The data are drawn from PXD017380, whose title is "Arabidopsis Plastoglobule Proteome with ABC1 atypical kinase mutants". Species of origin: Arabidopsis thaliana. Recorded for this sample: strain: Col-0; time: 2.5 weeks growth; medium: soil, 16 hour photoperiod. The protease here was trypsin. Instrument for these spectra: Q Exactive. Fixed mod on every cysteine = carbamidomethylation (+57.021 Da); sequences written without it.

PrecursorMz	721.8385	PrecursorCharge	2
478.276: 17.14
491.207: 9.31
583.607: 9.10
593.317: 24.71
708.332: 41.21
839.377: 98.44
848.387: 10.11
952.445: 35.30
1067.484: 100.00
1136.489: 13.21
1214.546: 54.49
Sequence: DLFDIMDDW[Trp->Kynurenin]LR
Estimated probability: 85%
PTMs: oxidation to kynurenine on W9
Chemical formula: C64H95N15O21S
Calculated mass: 1441.6548 Da
Precursor error: +5.3 ppm
Explained intensity: 86%
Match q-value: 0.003
Protein: Photosystem II D2 protein (psbD, P56761)
Protein positions: 14-24
Organism: Arabidopsis thaliana
Observed mass: 1441.662 Da
Marked peaks:
478.276: 17.14 (y3+)
491.207: 9.31 (b4+)
583.607: 9.10 (?)
593.317: 24.71 (?)
708.332: 41.21 (y5+)
839.377: 98.44 (y6+)
848.387: 10.11 (?)
952.445: 35.30 (y7+)
1067.484: 100.00 (y8+)
1136.489: 13.21 (?)
1214.546: 54.49 (y9+)